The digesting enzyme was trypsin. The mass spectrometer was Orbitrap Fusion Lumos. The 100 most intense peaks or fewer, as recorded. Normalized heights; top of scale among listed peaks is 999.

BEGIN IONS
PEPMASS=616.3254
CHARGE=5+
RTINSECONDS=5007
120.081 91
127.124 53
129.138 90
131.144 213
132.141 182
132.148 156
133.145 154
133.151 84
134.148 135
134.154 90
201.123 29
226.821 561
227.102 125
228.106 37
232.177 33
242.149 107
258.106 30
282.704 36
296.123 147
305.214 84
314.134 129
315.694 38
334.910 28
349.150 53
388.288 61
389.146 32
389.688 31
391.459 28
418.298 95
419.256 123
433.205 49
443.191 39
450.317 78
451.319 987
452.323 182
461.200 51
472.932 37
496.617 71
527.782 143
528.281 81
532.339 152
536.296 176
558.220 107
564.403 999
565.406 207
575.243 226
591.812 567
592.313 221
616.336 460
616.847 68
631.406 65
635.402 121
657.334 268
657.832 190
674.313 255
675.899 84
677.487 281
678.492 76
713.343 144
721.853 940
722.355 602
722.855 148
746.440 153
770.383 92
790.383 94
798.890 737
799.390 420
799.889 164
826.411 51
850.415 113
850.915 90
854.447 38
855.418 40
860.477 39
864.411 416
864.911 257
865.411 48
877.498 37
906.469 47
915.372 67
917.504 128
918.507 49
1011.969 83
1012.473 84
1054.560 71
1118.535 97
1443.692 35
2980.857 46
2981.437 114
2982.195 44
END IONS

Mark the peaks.
451.319 [y1 +K[+304.2071]]; 564.403 [y2 +L]; 282.704 [y2++]; 677.487 [y3 +L]; 675.899 [y9++]; 419.256 [b1 +[+304.2071]-N]; 532.339 [b2 +I]; 631.406 [b3 +V]; 746.440 [b4 +D]; 917.504 [b6 +GN]; 1054.560 [b7 +H]; 527.782 [b7++]; 591.812 [b8++ +Q]; 657.334 [b9++ +M]; 721.853 [b10++ +E]; 770.383 [b11++ +P]; 798.890 [b12++ +G]; 864.411 [b13++ +M]; 713.343 [b10-NH3++]; 790.383 [b12-NH3++]; 1011.969 [b16-H2O++]; 227.102 [int(EP)]; 296.123 [int(PES-H2O)]; 314.134 [int(PES)]; 349.150 [int(SFN)]; 389.146 [int(QME)]; 461.200 [int(PESF)]; 575.243 [int(PESFN)]; 674.313 [int(PESFNV)]; 120.081 [F immonium]; 305.214 [cleaved tag]; 127.124 [tag reporter]; 129.138 [tag reporter]; 131.144 [tag reporter]; 132.141 [tag reporter]; 132.148 [tag reporter]; 133.145 [tag reporter]; 133.151 [tag reporter]; 134.148 [tag reporter]; 134.154 [tag reporter]; 228.106 [int(EP) M+1]; 452.323 [y1 M+1]; 528.281 [b7++ M+1]; 565.406 [y2 M+1]; 592.313 [b8++ M+1]; 657.832 [b9++ M+1]; 678.492 [y3 M+1]; 722.355 [b10++ M+1]; 722.855 [b10++ M+2]; 799.390 [b12++ M+1]; 799.889 [b12++ M+2]; 864.911 [b13++ M+1]; 865.411 [b13++ M+2]; 918.507 [b6 M+1]; 1012.473 [b16-H2O++ M+1]

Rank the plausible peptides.
1. [+304.2071]-NIVDGNHQMEPGMPESFNVLLK[+304.2071] (firm)

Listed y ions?
y1, y2, y3 and y9.

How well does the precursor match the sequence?
Calculated m/z 616.3267 implies an error of -2.1 ppm.